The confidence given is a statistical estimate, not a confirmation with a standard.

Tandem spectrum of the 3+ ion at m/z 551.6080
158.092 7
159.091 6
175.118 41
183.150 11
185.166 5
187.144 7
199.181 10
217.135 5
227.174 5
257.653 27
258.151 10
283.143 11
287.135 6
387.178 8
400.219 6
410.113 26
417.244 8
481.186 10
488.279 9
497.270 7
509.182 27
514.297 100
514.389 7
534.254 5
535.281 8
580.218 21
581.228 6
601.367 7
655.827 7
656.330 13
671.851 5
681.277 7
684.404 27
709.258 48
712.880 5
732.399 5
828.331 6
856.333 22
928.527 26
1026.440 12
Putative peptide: C[Pyro-carbamidomethyl]EHVAEFLGIPLER (prob. 70%)
Annotation:
- y1, 175.118
- y3, 417.244
- y4, 514.297
- y4 2+, 257.653
- y6, 684.404
- b3, 410.113
- b4, 509.182
- b5, 580.218
- b6, 709.258
- b7, 856.333
- b9, 1026.440
- y1-NH3, 158.092
- y2-NH3, 287.135
- y3-NH3, 400.219
- y4-NH3, 497.270
- a4, 481.186
- a7, 828.331

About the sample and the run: Species: Cupriavidus metallidurans CH34. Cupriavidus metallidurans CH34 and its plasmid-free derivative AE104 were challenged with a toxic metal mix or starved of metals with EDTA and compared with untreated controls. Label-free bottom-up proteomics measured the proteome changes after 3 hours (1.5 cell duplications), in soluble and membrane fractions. Recorded for this sample: medium: Tris-buffered mineral salt medium with sodium gluconate. Protein digestion was performed with trypsin. Instrument: Orbitrap Exploris 480 (fragmentation by HCD).